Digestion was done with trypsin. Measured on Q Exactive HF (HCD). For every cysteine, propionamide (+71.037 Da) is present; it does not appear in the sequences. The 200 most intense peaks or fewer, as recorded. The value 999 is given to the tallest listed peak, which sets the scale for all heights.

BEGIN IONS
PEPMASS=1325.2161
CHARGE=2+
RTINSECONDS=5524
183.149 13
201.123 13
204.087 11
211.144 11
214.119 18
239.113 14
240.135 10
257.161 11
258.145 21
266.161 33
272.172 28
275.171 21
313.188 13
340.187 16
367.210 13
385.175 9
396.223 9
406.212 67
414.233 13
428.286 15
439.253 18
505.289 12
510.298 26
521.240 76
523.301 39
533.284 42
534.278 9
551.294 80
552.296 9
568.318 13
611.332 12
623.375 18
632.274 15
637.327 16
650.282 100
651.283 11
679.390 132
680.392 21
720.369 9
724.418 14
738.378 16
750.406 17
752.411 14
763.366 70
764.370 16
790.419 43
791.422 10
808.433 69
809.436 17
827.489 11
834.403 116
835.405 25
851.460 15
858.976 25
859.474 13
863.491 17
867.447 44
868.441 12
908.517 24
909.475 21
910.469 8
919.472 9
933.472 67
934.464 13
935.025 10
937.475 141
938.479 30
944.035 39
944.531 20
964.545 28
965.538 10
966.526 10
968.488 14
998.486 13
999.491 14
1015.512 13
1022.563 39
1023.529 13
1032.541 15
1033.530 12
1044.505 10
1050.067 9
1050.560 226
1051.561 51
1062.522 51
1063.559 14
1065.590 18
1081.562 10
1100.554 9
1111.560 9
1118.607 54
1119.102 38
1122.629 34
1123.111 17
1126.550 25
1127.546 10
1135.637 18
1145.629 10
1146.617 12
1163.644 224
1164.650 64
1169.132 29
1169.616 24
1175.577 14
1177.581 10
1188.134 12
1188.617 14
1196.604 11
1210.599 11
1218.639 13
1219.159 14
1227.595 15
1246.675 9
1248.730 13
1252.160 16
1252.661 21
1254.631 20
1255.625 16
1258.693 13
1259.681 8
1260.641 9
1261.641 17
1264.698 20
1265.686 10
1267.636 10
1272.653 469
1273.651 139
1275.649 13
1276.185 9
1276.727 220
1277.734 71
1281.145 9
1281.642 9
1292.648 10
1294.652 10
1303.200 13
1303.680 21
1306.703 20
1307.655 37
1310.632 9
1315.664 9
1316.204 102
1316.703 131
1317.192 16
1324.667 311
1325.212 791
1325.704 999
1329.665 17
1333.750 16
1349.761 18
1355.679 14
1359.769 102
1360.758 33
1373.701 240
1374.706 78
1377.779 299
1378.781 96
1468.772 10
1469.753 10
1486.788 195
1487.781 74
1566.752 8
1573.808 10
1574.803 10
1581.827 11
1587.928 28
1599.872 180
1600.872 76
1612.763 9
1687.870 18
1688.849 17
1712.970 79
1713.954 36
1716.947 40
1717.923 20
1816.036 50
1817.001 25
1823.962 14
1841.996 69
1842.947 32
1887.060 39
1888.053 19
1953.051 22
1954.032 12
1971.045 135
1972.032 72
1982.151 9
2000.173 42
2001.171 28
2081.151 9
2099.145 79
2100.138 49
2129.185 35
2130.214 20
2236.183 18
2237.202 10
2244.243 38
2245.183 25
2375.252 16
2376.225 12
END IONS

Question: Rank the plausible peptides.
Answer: {"VNVTHKEEIILTPIEVAIEDMQK": "very high"}

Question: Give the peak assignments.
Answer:
m/z 275.171: y2 +QK
m/z 406.212: y3 +M
m/z 521.240: y4 +D
m/z 650.282: y5 +E
m/z 763.366: y6 +I
m/z 834.403: y7 +A
m/z 933.472: y8 +V
m/z 1062.522: y9 +E
m/z 1272.653: y11 +PI
m/z 1373.701: y12 +T
m/z 1486.788: y13 +L
m/z 1599.872: y14 +I
m/z 1712.970: y15 +I
m/z 1841.996: y16 +E
m/z 1971.045: y17 +E
m/z 2099.145: y18 +K
m/z 1050.067: y18 2+
m/z 2236.183: y19 +H
m/z 1118.607: y19 2+
m/z 1169.132: y20 2+ +T
m/z 214.119: b2 +VN
m/z 313.188: b3 +V
m/z 414.233: b4 +T
m/z 551.294: b5 +H
m/z 679.390: b6 +K
m/z 808.433: b7 +E
m/z 937.475: b8 +E
m/z 1050.560: b9 +I
m/z 1163.644: b10 +I
m/z 1276.727: b11 +L
m/z 1377.779: b12 +T
m/z 1587.928: b14 +PI
m/z 1716.947: b15 +E
m/z 858.976: b15 2+
m/z 1816.036: b16 +V
m/z 908.517: b16 2+
m/z 1887.060: b17 +A
m/z 944.035: b17 2+
m/z 2129.185: b19 +IE
m/z 2375.252: b21 +DM
m/z 1188.134: b21 2+
m/z 1252.160: b22 2+ +Q
m/z 257.161: y2-H2O
m/z 258.145: y2-NH3
m/z 632.274: y5-H2O
m/z 1044.505: y9-H2O
m/z 1254.631: y11-H2O
m/z 1355.679: y12-H2O
m/z 1468.772: y13-H2O
m/z 1469.753: y13-NH3
m/z 396.223: b4-H2O
m/z 533.284: b5-H2O
m/z 790.419: b7-H2O
m/z 919.472: b8-H2O
m/z 1032.541: b9-H2O
m/z 1033.530: b9-NH3
m/z 1145.629: b10-H2O
m/z 1146.617: b10-NH3
m/z 1359.769: b12-H2O
m/z 935.025: b17-H2O 2+
m/z 1982.151: b18-H2O
m/z 523.301: a5
m/z 909.475: a8
m/z 1022.563: a9
m/z 1248.730: a11
m/z 1316.204: parent-H2O 2+
m/z 1325.212: parent 2+
m/z 183.149: int PI-CO
m/z 201.123: int VT
m/z 211.144: int PI
m/z 239.113: int TH
m/z 266.161: int HK
m/z 340.187: int PIE
m/z 367.210: int THK
m/z 439.253: int PIEV
m/z 623.375: int PIEVAI
m/z 552.296: b5 isotope
m/z 651.283: y5 isotope
m/z 680.392: b6 isotope
m/z 764.370: y6 isotope
m/z 791.422: b7-H2O isotope
m/z 809.436: b7 isotope
m/z 835.405: y7 isotope
m/z 859.474: b15 2+ isotope
m/z 938.479: b8 isotope
m/z 944.531: b17 2+ isotope
m/z 1051.561: b9 isotope
m/z 1119.102: y19 2+ isotope
m/z 1164.650: b10 isotope
m/z 1252.661: b22 2+ isotope
m/z 1255.625: y11-H2O isotope
m/z 1273.651: y11 isotope
m/z 1277.734: b11 isotope
m/z 1316.703: parent-H2O 2+ isotope
m/z 1325.704: parent 2+ isotope
m/z 1374.706: y12 isotope
m/z 1378.781: b12 isotope
m/z 1487.781: y13 isotope
m/z 1600.872: y14 isotope
m/z 1888.053: b17 isotope
m/z 1972.032: y17 isotope
m/z 2100.138: y18 isotope
m/z 2237.202: y19 isotope

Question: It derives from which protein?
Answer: Dedicator of cytokinesis protein 7 (DOCK7, Q96N67), residues 1980 to 2002.

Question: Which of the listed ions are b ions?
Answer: b2, b3, b4, b5, b6, b7, b8, b9, b10, b11, b12, b14, b15, b16, b17, b19, b21 and b22.

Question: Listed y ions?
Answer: y2, y3, y4, y5, y6, y7, y8, y9, y11, y12, y13, y14, y15, y16, y17, y18, y19 and y20.

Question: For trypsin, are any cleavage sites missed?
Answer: The enzyme failed to cut after K6, giving a count of 1.